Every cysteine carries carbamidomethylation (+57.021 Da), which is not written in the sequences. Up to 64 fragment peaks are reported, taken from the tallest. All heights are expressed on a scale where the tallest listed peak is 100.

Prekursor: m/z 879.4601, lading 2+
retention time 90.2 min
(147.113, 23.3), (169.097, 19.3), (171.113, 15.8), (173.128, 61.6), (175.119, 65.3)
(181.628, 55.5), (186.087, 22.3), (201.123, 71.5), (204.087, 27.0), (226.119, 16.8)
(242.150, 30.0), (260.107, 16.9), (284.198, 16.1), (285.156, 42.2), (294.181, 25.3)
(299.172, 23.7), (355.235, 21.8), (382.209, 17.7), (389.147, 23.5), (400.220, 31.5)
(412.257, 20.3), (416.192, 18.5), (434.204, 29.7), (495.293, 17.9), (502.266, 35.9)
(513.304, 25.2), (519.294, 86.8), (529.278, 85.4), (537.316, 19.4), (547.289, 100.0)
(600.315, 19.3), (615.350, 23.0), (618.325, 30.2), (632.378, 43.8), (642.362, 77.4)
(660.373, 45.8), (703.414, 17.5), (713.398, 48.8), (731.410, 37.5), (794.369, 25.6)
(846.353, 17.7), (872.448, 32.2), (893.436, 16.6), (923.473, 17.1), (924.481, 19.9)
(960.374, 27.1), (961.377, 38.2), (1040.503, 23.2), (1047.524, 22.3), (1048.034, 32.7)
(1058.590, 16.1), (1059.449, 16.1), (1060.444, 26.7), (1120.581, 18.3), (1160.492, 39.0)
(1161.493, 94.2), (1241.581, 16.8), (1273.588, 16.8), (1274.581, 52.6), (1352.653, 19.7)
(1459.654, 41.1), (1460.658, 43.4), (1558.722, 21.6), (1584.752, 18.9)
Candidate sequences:
#1 [Gln->pyro-Glu]-QYNVNVHAPTMLIFK (0.45)
Peak identities: y_1 147.113 | y_2 294.181 | b_3 389.147

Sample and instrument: Organism(s): Cricetulus griseus. The enzyme used for digestion was trypsin. The peptide ions were fragmented by HCD; the mass spectrometer was Orbitrap Eclipse.